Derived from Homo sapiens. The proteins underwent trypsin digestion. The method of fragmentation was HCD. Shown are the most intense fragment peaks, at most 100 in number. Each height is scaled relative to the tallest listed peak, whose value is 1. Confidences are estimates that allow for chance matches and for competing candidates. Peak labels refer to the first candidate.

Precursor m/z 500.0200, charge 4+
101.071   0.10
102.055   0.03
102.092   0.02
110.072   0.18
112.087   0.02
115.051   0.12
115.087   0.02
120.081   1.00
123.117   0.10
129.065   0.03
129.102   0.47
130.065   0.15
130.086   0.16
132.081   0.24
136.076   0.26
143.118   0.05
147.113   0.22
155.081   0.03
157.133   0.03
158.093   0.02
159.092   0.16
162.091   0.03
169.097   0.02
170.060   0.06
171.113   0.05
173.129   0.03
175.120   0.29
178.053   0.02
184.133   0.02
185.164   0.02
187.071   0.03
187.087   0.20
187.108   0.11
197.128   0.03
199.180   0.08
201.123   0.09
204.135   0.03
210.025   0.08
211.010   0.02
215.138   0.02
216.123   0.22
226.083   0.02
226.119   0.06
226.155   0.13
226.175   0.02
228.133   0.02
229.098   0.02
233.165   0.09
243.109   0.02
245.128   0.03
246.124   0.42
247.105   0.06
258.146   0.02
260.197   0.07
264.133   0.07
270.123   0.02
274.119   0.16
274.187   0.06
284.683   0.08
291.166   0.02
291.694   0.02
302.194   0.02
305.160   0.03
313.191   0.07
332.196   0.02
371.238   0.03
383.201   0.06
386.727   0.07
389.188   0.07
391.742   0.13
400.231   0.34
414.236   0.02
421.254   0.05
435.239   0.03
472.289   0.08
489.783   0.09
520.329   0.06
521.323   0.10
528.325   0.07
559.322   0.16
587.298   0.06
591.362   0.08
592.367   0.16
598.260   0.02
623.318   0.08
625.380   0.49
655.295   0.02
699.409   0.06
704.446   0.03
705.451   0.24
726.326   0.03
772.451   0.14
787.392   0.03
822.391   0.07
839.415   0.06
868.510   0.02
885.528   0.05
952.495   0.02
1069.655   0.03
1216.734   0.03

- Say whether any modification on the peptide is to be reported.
  Negative.

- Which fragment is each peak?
  * 175.120 = y1
* 400.231 = y3
* 528.325 = y4
* 625.380 = y5
* 313.191 = y5++
* 772.451 = y6
* 386.727 = y6++
* 885.528 = y7
* 1069.655 = y9
* 1216.734 = y10
* 274.119 = b2
* 158.093 = y1-NH3
* 383.201 = y3-NH3
* 868.510 = y7-NH3
* 246.124 = a2
* 332.196 = FAL internal
* 101.071 = imm(Q)
* 110.072 = imm(H)
* 112.087 = imm(R-NH3)
* 120.081 = imm(F)
* 159.092 = imm(W)

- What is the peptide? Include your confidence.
  1) SWNQQHFALLFPKPQR - 0.99

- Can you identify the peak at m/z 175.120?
  Assignment for m/z 175.120: y1, i.e. the last residue (R), charge 1+.

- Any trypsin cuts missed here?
  None present.

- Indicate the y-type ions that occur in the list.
  y1, y3, y4, y5, y6, y7, y9 and y10.

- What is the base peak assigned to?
  m/z 120.081 = imm(F); the immonium ion of phenylalanine.